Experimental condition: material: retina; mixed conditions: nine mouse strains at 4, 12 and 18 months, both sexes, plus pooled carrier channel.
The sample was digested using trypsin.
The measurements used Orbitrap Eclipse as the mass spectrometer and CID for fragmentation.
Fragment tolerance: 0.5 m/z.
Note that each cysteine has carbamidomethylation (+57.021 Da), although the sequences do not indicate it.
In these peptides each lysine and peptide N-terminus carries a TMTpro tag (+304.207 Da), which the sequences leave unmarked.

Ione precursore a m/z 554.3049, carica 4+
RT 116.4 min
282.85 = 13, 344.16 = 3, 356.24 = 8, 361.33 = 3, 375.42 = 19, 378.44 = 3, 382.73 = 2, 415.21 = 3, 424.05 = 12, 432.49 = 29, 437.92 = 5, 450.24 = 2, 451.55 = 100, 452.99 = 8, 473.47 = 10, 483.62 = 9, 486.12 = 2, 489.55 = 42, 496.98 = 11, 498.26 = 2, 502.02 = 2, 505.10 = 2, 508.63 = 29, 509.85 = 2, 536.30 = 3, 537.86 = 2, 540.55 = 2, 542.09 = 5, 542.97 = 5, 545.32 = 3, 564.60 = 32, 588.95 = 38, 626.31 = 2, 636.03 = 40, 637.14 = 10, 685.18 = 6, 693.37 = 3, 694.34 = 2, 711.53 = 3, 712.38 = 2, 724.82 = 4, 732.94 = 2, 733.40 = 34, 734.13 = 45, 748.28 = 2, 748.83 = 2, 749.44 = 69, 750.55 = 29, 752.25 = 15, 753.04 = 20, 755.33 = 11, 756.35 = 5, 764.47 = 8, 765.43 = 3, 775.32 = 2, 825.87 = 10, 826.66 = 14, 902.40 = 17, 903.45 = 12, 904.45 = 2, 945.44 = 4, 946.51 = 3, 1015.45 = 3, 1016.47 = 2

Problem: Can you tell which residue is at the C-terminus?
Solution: K, that is, lysine.

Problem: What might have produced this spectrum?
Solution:
1) TDDIPVWDQEFLK | almost certain

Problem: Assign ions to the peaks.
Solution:
451.55	y1
564.60	y2
282.85	y2 2+
711.53	y3
356.24	y3 2+
685.18	y8 2+
733.40	y9 2+
749.44	b4
375.42	b4 2+
424.05	b5 2+
945.44	b6
473.47	b6 2+
825.87	b11 2+
378.44	a1
712.38	y3 iso1
750.55	b4 iso1
946.51	b6 iso1

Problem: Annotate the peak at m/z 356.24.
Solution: mz=356.24; ion=y3 2+; description=the last 3 residues (FLK), charge 2+

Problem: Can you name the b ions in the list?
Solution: b4, b5, b6 and b11.